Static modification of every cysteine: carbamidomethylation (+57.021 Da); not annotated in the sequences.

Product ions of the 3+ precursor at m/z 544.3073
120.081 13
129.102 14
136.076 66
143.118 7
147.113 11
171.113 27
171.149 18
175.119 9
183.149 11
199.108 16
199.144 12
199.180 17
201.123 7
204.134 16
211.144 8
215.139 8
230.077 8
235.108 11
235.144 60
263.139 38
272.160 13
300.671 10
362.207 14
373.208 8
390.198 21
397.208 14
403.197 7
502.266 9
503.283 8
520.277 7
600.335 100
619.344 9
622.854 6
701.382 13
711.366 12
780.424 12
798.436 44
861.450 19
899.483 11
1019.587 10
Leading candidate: YVVVTGITPTPLGEGK
Estimated probability: 0.99
Molecular formula: C75H123N17O23; Calculated monoisotopic mass: 1629.8978 Da; Neutral mass: 1629.900 Da
Peak labels: 129.102 is y1-H2O+; 136.076 is immonium Y; 143.118 is int GI-CO; 147.113 is y1+; 171.113 is int GI; 171.149 is int VV-CO; 183.149 is int PL-CO; 199.108 is int TP; 199.144 is int VV; 201.123 is int VT; 204.134 is y2+; 211.144 is int PL; 215.139 is int IT; 235.144 is a2+; 263.139 is b2+; 272.160 is int TGI; 300.671 is y6++; 362.207 is b3+; 373.208 is int TGIT; 390.198 is y4+; 397.208 is int TPTP; 503.283 is y5+; 600.335 is y6+; 619.344 is b6+; 701.382 is y7+; 780.424 is y8-H2O+; 798.436 is y8+; 899.483 is y9+

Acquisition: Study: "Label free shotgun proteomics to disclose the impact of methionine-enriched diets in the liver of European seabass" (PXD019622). The analysed material came from Dicentrarchus labrax. Experimental condition: material: liver; time: 85 days of feeding. Enzymatic digestion was performed using trypsin. The measurements were made on Q Exactive.